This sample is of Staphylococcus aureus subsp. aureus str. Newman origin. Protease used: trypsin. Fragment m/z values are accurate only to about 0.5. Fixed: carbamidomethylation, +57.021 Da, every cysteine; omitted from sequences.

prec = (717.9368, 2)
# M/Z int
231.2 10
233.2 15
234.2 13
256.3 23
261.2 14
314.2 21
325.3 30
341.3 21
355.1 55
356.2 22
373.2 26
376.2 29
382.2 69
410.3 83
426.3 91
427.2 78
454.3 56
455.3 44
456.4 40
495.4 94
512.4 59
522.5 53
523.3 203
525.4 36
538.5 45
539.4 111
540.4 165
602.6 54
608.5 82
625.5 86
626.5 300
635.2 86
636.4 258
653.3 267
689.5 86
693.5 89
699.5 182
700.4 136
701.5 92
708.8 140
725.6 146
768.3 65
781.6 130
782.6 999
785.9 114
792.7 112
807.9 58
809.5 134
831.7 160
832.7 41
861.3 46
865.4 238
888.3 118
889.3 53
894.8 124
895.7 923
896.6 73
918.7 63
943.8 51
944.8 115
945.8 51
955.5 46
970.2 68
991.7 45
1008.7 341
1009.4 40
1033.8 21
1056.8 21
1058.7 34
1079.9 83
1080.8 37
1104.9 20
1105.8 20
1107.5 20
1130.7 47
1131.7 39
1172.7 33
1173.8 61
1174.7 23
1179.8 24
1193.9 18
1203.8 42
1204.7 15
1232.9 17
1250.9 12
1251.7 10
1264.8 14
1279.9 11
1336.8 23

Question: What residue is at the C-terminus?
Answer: Arginine [R].

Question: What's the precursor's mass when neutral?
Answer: Evaluating 2 × (m/z − 1.00728) gives 1433.859 Da.

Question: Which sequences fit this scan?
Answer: LGANAILGVSIAVAR[Label:13C(6)15N(4)], probability 0.99

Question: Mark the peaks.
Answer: 256.3 is y2 | 356.2 is b4 | 410.3 is b5-17 | 426.3 is y4 | 427.2 is b5 | 512.4 is a6 | 523.3 is b6-17 | 539.4 is y5 | 540.4 is b6 | 608.5 is y6-18 | 626.5 is y6 | 636.4 is b7-17 | 693.5 is b8-17 | 725.6 is y7 | 781.6 is a9 | 782.6 is y8 | 809.5 is b9 | 895.7 is y9 | 896.6 is b10 | 1008.7 is y10 | 1179.8 is b13 | 1250.9 is b14

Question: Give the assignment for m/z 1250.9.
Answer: m/z 1250.9 is assigned as b14, that is, the first 14 residues (LGANAILGVSIAVA), charge 1+.

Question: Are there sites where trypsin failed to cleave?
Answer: None were missed.